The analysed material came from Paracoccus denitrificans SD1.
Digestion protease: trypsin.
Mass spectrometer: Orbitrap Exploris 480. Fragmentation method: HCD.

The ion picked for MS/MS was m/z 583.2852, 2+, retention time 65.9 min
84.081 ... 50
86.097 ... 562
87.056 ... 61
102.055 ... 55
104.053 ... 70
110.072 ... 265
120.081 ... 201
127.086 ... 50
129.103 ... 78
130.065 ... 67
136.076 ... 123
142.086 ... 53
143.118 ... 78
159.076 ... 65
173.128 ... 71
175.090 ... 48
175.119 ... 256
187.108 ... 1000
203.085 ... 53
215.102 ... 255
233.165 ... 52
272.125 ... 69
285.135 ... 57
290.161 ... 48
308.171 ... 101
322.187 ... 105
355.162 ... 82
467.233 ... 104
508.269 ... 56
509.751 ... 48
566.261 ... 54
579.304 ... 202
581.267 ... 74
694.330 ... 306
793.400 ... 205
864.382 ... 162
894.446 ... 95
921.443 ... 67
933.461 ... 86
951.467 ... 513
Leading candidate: DVGTVDAFWR (99%)
Modified residues: none | Formula: C53H76N14O16 | Monoisotopic mass: 1164.5564 Da | Matched intensity: 59% | Backbone bonds with an ion: 7 of 9 | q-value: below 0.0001 | Protein match: Glucose-1-phosphate adenylyltransferase (glgC, A1BAE7) | Organism: Paracoccus denitrificans
Fragment assignments:
120.081	imm. F
159.076	internal GT
175.119	y1
187.108	a2
215.102	b2
272.125	b3
355.162	b4-H2O
467.233	y8-H2O++
508.269	y3
579.304	y4
694.330	y5
793.400	y6
894.446	y7
933.461	y8-H2O
951.467	y8